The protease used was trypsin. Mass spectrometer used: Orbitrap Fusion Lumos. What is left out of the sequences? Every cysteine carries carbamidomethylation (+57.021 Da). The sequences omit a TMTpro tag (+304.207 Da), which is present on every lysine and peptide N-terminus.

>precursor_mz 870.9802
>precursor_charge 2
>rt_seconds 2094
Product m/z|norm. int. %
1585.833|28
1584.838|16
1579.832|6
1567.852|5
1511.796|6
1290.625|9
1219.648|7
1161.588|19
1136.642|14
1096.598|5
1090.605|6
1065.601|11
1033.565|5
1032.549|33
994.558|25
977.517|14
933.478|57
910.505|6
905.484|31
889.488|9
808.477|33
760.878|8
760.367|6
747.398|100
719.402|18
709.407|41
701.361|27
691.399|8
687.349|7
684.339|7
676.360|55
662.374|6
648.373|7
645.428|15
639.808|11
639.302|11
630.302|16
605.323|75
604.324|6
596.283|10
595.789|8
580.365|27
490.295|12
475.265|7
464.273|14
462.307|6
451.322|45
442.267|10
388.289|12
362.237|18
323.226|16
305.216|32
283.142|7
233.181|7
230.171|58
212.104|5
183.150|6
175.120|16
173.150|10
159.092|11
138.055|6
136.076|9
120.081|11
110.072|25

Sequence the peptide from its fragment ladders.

The precursor, m/z 870.9802 with charge state 2+, has neutral mass 1739.946 Da.

Starting from water plus a proton (19.018), the y series reads from the C-terminus:
y1 451.322: +432.304 = K(+304.21)
y2 580.365: +129.043 = E
y3 709.407: +129.042 = E
y4 808.477: +99.070 = V
y5 994.558: +186.081 = W
y6 1065.601: +71.043 = A
Subtract the last y ion from the whole peptide (MH+): 675.35 = a stretch of undetermined residues

The b-ion series, read from the N-terminus, with a start of 1.007 (one proton):
b1 362.237: +361.230 = G with the terminal +304.21
b2 490.295: +128.058 = Q
b3 605.323: +115.028 = D
b4 676.360: +71.037 = A
b5 747.398: +71.038 = A
b6 933.478: +186.080 = W
b7 1032.549: +99.071 = V
b8 1161.588: +129.039 = E
b9 1290.625: +129.037 = E
From the final b ion to the whole peptide (MH+ minus water): 432.32 = K(+304.21)

The peptide that matches is GQDAAWVEEK, with a calculated mass of 1739.934 Da.

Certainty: very high
Ion assignments: 159.092 is imm. W; 305.216 is intact tag; 362.237 is b1; 451.322 is y1; 490.295 is b2; 580.365 is y2; 605.323 is b3; 676.360 is b4; 691.399 is y3-H2O; 709.407 is y3; 719.402 is a5; 747.398 is b5; 808.477 is y4; 905.484 is a6; 933.478 is b6; 994.558 is y5; 1032.549 is b7; 1065.601 is y6; 1161.588 is b8; 1290.625 is b9